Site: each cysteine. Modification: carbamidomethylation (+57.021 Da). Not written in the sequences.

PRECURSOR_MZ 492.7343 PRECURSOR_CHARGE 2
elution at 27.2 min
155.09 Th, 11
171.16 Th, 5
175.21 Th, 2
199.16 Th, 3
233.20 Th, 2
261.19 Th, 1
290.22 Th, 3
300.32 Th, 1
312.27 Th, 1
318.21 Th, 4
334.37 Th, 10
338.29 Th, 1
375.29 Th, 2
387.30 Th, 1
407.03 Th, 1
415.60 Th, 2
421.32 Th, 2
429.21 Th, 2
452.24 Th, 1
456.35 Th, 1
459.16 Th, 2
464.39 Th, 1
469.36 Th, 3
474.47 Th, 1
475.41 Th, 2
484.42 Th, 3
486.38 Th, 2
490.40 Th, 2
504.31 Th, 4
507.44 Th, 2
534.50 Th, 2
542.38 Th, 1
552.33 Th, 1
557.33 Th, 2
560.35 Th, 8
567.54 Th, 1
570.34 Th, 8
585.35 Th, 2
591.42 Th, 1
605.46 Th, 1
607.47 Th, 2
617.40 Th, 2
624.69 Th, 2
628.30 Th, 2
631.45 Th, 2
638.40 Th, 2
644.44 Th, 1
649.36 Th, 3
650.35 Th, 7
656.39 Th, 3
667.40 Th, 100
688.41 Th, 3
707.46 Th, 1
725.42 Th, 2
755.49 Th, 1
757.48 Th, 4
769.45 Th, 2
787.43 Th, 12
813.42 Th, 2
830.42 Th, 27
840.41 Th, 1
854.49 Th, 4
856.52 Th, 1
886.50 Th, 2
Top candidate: GPYPTMYR, 0.99
Modifications: none
Formula: C45H65N11O12S
Calculated mass: 983.4535 Da
Explained intensity: 59%
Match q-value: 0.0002
Observed mass: 983.454 Da
Stretches of unproven order: G1-P2, M6-R8
Peak labels:
155.09 Th, 11 b2
171.16 Th, 5 unassigned
175.21 Th, 2 unassigned
199.16 Th, 3 unassigned
233.20 Th, 2 unassigned
261.19 Th, 1 unassigned
290.22 Th, 3 a3
300.32 Th, 1 unassigned
312.27 Th, 1 unassigned
318.21 Th, 4 b3
334.37 Th, 10 y5²⁺
338.29 Th, 1 unassigned
375.29 Th, 2 unassigned
387.30 Th, 1 unassigned
407.03 Th, 1 unassigned
415.60 Th, 2 unassigned
421.32 Th, 2 unassigned
429.21 Th, 2 unassigned
452.24 Th, 1 unassigned
456.35 Th, 1 unassigned
459.16 Th, 2 unassigned
464.39 Th, 1 unassigned
469.36 Th, 3 y3
474.47 Th, 1 unassigned
475.41 Th, 2 unassigned
484.42 Th, 3 unassigned
486.38 Th, 2 unassigned
490.40 Th, 2 unassigned
504.31 Th, 4 unassigned
507.44 Th, 2 unassigned
534.50 Th, 2 unassigned
542.38 Th, 1 unassigned
552.33 Th, 1 unassigned
557.33 Th, 2 unassigned
560.35 Th, 8 unassigned
567.54 Th, 1 unassigned
570.34 Th, 8 y4
585.35 Th, 2 unassigned
591.42 Th, 1 unassigned
605.46 Th, 1 unassigned
607.47 Th, 2 unassigned
617.40 Th, 2 unassigned
624.69 Th, 2 unassigned
628.30 Th, 2 unassigned
631.45 Th, 2 unassigned
638.40 Th, 2 unassigned
644.44 Th, 1 unassigned
649.36 Th, 3 y5-H2O
650.35 Th, 7 y5-NH3
656.39 Th, 3 unassigned
667.40 Th, 100 y5
688.41 Th, 3 unassigned
707.46 Th, 1 unassigned
725.42 Th, 2 unassigned
755.49 Th, 1 unassigned
757.48 Th, 4 unassigned
769.45 Th, 2 unassigned
787.43 Th, 12 unassigned
813.42 Th, 2 unassigned
830.42 Th, 27 y6
840.41 Th, 1 unassigned
854.49 Th, 4 unassigned
856.52 Th, 1 unassigned
886.50 Th, 2 unassigned

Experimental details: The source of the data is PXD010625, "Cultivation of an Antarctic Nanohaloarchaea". Digestion: trypsin. Instrument used: Orbitrap Fusion Lumos. Fragment tolerance: 0.5 m/z.